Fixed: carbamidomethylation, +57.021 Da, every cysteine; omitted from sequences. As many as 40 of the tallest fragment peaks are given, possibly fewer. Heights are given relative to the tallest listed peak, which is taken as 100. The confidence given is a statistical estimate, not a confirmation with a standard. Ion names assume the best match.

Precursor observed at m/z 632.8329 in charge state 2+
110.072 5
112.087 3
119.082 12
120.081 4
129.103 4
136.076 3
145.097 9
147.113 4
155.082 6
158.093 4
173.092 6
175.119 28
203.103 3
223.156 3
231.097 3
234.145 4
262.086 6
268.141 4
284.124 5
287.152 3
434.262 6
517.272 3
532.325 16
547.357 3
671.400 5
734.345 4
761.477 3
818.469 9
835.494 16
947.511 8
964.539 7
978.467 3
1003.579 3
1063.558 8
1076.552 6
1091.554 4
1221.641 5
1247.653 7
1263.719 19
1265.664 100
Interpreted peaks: 147.113 -> y1 +K | 234.145 -> y2 +S | 434.262 -> y4 +SL | 761.477 -> y7 +TIL | 1003.579 -> y9 +NQ | 262.086 -> b2 +TC | 129.103 -> y1-H2O
Proposed peptides:
- TCNQTILSLSK (prob. 0.90)
Molecular formula: C52H93N15O19S
Theoretical neutral mass: 1263.6493 Da
Precursor error: +1.5 ppm
Cleavages seen: 5 of 10
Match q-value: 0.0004
Measured neutral mass: 1263.651 Da
Residues the ladder does not order: T1-C2, N3-Q4, T5-L7, S8-L9

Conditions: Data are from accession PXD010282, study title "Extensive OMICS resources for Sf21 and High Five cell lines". Organisms in this study: Spodoptera frugiperda and Trichoplusia ni. Sample details: strain: Sf21; material: cells; extract: tryptic peptides, high pH reversed-phase prefractionated; method: MaxQuant Andromeda peak list, HCD FTMS. The protease used was trypsin. Charge deconvolution was applied to those fragments whose charge was readable.